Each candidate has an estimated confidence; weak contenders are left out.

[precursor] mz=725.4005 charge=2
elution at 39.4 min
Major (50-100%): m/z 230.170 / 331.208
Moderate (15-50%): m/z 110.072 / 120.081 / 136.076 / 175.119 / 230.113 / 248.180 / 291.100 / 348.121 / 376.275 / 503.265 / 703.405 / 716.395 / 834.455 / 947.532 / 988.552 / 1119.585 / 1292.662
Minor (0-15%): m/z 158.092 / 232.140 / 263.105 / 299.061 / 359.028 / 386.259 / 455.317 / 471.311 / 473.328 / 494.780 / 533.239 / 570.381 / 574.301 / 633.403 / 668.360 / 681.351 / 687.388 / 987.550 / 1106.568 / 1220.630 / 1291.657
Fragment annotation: 175.119 y1 +R | 232.140 y2 +G | 331.208 y3 +V | 503.265 b3 +(tmt)-TGD | 574.301 b4 +A | 687.388 b5 +L | 834.455 b6 +F | 947.532 b7 +I | 1119.585 b9 +GD | 158.092 y1-NH3 | 716.395 precursor-H2O++ | 120.081 immonium F | 230.170 cleaved tag
Possible peptides: {"(tmt)-TGDALFIGDVGR": 0.99}
Modifications: a TMT 6/10/11-plex tag on the N-terminus | Chemical formula: C61[13C]4H105N16[15N]O20 | Calculated monoisotopic mass: 1448.7826 Da | Bond coverage: 8 of 11 | Measured neutral mass: 1448.786 Da | Residues whose order the peaks leave open: T1-D3, G8-D9

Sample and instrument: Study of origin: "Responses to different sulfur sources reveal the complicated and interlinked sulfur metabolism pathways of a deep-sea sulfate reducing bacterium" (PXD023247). Sample species: Oceanidesulfovibrio marinus. The sample: run type: fraction series; strain: CS1; material: cells. Digestion: trypsin. Mass spectrometer Q Exactive Plus, fragmentation HCD.